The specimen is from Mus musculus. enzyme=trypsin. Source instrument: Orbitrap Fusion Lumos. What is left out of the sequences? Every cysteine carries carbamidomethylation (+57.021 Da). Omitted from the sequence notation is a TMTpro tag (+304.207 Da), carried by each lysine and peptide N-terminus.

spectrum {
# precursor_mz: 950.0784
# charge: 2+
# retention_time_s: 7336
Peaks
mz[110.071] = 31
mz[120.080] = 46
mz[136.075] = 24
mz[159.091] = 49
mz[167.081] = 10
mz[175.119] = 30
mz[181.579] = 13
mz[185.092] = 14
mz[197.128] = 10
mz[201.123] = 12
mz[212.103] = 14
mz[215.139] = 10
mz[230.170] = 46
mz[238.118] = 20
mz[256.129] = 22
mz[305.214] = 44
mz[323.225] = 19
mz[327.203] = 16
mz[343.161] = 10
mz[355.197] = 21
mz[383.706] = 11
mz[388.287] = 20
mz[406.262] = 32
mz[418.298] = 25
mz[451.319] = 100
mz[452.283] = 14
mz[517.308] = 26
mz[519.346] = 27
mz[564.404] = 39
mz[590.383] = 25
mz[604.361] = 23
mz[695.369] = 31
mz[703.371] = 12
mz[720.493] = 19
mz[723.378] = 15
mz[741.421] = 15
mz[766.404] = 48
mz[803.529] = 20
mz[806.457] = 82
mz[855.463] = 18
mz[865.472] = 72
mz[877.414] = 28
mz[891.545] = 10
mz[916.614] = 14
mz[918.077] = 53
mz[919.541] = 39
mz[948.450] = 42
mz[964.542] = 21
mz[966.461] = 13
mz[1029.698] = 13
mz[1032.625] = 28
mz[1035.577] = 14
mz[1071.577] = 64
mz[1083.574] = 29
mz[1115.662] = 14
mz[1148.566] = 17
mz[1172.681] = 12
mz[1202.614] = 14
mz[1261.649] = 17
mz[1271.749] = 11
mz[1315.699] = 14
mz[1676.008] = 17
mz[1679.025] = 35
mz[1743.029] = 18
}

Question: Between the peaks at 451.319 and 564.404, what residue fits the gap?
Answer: A residue mass of 113.084, that of leucine or isoleucine (L/I), matches the observed gap of 113.085.

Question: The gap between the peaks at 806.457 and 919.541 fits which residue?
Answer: Subtraction gives 113.084, which matches the residue mass of leucine or isoleucine (L/I) (113.084).

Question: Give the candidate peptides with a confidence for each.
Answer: TLATDILM[Oxidation]GVLK
Posterior probability: 99%

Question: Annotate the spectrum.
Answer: 451.319 is y1 +K, 564.404 is y2 +L, 720.493 is y4 +GV, 406.262 is b1 +T, 519.346 is b2 +L, 590.383 is b3 +A, 806.457 is b5 +TD, 919.541 is b6 +I, 1032.625 is b7 +L, 803.529 is y5-CH4SO, 916.614 is y6-CH4SO, 1029.698 is y7-CH4SO, 1115.662 is b8-CH4SO, 1172.681 is b9-CH4SO, 1271.749 is b10-CH4SO, 891.545 is a6, 918.077 is precursor-CH4SO^2, 305.214 is whole tag

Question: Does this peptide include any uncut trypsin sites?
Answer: No site was missed.